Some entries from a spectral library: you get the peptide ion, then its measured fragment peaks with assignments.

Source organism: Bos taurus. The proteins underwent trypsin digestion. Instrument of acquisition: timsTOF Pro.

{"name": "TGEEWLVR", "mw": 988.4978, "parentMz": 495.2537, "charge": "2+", "peaks": [[209.056, 1], [217.139, 2], [224.104, 1], [260.124, 2, "a3"], [270.107, 2, "b3-H2O"], [270.123, 2], [272.175, 2], [274.184, 9, "y2"], [288.118, 7, "b3"], [288.135, 7], [300.161, 2], [300.171, 2], [316.107, 2], [316.124, 1, "int. EW"], [326.790, 2], [345.221, 1], [347.712, 1], [356.152, 1], [363.172, 2], [370.233, 2], [370.244, 6, "y3-NH3"], [384.176, 1], [387.267, 23, "y3"], [399.147, 2, "b4-H2O"], [407.209, 2, "y6-H2O++"], [411.202, 4], [417.155, 6, "b4"], [426.714, 1], [427.161, 1], [427.220, 2], [428.158, 1], [429.209, 5, "int. EWL"], [441.797, 8], [444.316, 2], [445.165, 3, "int. EEW"], [468.743, 2], [474.195, 2], [486.243, 2, "precursor-H2O++"], [539.290, 3], [556.320, 3, "y4-NH3"], [557.228, 2], [572.881, 1], [573.321, 2], [573.345, 100, "y4"], [573.368, 3], [583.327, 2], [585.230, 1, "b5-H2O"], [590.244, 1], [604.240, 2], [632.396, 4], [642.372, 1], [684.374, 15, "y5-H2O"], [702.384, 96, "y5"], [702.409, 3], [713.381, 2], [746.430, 5], [813.416, 10, "y6-H2O"], [831.430, 58, "y6"], [852.433, 2], [854.424, 1], [870.433, 11, "y7-H2O"], [888.447, 75, "y7"], [890.520, 1], [914.433, 1]]}
How sure: 0.99

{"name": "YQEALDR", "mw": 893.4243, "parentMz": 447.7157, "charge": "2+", "peaks": [[221.055, 4], [231.805, 5], [241.081, 5], [258.143, 3], [271.179, 3], [272.178, 4], [273.119, 3, "y2-NH3"], [275.792, 10], [292.126, 4, "b2"], [293.802, 3], [294.130, 4], [297.799, 3], [312.913, 5], [320.794, 11], [320.838, 4], [322.786, 7], [325.807, 4], [330.141, 3], [330.181, 4], [341.796, 3], [349.175, 3], [352.799, 3], [357.180, 7, "y6-H2O++"], [359.967, 3], [360.149, 4], [365.786, 13], [365.797, 10], [371.191, 4], [379.191, 4], [391.223, 5], [397.197, 4], [403.230, 11], [404.147, 3], [407.123, 3], [416.204, 3], [422.174, 3], [436.252, 4], [450.190, 3], [457.238, 3, "y4-NH3"], [458.246, 4], [467.299, 3], [470.271, 3], [474.260, 47, "y4"], [474.284, 4], [498.306, 3], [502.226, 4], [522.253, 3], [522.274, 3], [543.315, 3], [544.267, 3], [548.467, 4], [585.283, 22], [590.332, 3], [603.272, 3], [603.302, 100, "y5"], [624.869, 3], [696.314, 4], [704.254, 3], [713.357, 5], [714.335, 69, "y6-NH3"], [731.359, 39, "y6"], [741.352, 4], [749.324, 3], [843.265, 4]]}
How sure: 0.98